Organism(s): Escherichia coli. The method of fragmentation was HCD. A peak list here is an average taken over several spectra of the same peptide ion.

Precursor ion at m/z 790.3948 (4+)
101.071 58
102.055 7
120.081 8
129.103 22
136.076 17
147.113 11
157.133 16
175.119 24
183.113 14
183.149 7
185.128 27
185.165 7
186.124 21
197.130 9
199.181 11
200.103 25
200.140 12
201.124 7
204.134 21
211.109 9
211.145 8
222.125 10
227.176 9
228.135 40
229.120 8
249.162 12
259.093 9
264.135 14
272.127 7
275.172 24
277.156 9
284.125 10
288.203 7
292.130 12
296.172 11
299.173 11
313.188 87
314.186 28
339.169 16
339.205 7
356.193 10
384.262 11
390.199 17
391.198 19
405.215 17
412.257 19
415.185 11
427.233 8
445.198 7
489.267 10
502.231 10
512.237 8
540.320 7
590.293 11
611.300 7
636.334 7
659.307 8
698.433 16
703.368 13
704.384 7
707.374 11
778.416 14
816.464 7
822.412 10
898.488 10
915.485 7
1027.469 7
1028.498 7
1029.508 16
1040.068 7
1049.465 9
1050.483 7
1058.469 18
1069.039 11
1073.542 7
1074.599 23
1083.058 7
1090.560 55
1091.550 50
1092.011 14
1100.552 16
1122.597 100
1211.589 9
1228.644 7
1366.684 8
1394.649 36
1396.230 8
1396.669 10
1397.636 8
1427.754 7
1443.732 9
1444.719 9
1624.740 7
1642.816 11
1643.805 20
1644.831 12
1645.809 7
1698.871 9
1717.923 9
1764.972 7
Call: QVQYLVDGLEEIGVVC[Carbamidomethyl]QQAGGHAAFVDAGK, 99%
Calculated monoisotopic mass: 3157.5502 Da
Matched intensity: 29%
From protein: Tryptophanase (tnaA, P0A853)
Order not shown by the fragments: Q1-V2, Y4-Q18, G20-H22
Identified fragments: 101.071 (a(1)), 102.055 (Imm-E), 120.081 (Imm-F), 129.103 (y(1)-18), 136.076 (Imm-Y), 147.113 (y(1)), 186.124 (y(2)-18), 200.140 (a(2)), 204.134 (y(2)), 211.109 (b(2)-17), 228.135 (b(2)), 272.127 (VDG internal), 275.172 (y(3)), 339.169 (b(3)-17), 356.193 (b(3)), 390.199 (y(4)), 391.198 (VQY internal), 405.215 (QYL internal), 415.185 (DGLE internal), 489.267 (y(5)), 502.231 (b(4)-17), 636.334 (y(6)), 707.374 (y(7)), 778.416 (y(8)), 1029.508 (y(11)), 1100.552 (y(12)), 1211.589 (y(13)-17)